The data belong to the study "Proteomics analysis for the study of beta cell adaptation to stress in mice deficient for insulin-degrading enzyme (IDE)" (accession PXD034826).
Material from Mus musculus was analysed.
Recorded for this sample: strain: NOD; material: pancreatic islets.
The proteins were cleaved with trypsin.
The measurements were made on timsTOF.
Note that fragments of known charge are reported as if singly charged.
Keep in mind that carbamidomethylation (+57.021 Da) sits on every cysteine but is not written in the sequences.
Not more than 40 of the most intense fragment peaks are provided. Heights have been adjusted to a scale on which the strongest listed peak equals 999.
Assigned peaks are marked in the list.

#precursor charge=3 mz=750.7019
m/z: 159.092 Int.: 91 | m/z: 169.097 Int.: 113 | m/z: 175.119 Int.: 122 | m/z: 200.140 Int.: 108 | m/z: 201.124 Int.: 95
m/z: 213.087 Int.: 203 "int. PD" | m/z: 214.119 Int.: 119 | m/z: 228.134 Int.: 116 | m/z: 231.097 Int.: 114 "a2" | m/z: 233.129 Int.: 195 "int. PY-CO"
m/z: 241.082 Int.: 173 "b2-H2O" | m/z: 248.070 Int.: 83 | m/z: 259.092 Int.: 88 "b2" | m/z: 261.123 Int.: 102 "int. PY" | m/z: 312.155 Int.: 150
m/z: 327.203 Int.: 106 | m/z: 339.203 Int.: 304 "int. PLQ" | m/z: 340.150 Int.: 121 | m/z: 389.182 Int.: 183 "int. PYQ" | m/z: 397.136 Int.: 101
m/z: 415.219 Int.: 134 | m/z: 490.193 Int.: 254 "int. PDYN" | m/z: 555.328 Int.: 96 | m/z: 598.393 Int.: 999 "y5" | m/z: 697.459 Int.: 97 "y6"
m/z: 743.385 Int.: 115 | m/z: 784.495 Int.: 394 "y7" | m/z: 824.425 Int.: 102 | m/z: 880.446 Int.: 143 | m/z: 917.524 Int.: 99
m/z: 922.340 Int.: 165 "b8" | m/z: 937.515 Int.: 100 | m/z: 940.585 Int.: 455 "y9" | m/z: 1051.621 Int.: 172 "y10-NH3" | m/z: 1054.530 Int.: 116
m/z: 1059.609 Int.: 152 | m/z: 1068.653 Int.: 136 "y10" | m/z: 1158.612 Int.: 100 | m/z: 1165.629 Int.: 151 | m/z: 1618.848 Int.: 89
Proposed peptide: EESSPDYNPYQGVSVPLQLK - 90%
Calculated mass: 2249.0852 Da | Precursor mass error: -0.6 ppm | Intensity explained: 60% | Bond coverage: 7 of 19 | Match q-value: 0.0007 | Protein match: Secretogranin-2 (Scg2, Q03517) | Protein's organism: Mus musculus | Measured neutral mass: 2249.084 Da | Residues the ladder does not order: S3-N8, P9-Y10, G12-V13, P16-K20